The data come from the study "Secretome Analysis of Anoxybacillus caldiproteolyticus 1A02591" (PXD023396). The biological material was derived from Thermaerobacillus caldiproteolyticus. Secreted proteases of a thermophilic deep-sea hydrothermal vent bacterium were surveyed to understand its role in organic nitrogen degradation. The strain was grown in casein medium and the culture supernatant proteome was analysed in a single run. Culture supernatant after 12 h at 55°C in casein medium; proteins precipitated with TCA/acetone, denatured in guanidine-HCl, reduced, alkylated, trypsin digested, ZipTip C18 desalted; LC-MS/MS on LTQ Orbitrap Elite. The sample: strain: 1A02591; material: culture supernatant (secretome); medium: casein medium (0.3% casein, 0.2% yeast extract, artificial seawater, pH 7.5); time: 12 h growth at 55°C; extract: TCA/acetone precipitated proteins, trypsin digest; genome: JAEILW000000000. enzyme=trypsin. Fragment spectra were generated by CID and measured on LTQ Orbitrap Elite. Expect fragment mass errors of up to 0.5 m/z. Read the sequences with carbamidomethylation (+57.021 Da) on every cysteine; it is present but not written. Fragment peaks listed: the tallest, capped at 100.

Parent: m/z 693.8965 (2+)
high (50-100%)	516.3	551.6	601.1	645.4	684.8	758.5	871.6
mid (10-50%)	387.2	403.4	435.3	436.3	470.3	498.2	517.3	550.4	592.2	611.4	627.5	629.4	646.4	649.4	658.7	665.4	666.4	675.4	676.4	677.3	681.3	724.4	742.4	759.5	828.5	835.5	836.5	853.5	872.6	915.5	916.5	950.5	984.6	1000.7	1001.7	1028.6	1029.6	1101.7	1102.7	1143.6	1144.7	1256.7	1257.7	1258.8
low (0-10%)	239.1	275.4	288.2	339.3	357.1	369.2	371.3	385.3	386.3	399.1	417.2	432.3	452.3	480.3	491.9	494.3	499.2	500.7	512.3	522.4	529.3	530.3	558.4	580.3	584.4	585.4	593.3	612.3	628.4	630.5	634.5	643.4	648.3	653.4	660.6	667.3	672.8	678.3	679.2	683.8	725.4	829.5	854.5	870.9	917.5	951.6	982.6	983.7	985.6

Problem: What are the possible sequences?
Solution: ADVTELLEIQKK - 0.99

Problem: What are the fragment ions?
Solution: 275.4 y2; 369.2 b4-H2O; 385.3 y3-H2O; 386.3 y3-NH3; 387.2 b4; 403.4 y3; 498.2 b5-H2O; 499.2 b5-H2O M+1; 516.3 y4; 517.3 y4 M+1; 551.6 y9 2+; 601.1 y10 2+; 611.4 b6-H2O; 612.3 b6-H2O M+1; 627.5 y5-H2O; 629.4 b6; 630.5 b6 M+1; 645.4 y5; 646.4 y5 M+1; 684.8 precursor-H2O 2+; 724.4 b7-H2O; 725.4 b7-H2O M+1; 742.4 b7; 758.5 y6; 759.5 y6 M+1; 853.5 b8-H2O or y7-H2O; 871.6 y7; 872.6 y7 M+1; 982.6 y8-H2O; 983.7 y8-NH3; 984.6 b9; 985.6 b9 M+1; 1000.7 y8; 1001.7 y8 M+1; 1101.7 y9; 1102.7 y9 M+1

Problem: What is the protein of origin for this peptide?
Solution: Dihydrolipoamide acetyltransferase component of pyruvate dehydrogenase complex (HNR31_002866, A0A7W0C0S2), residues 215 to 226.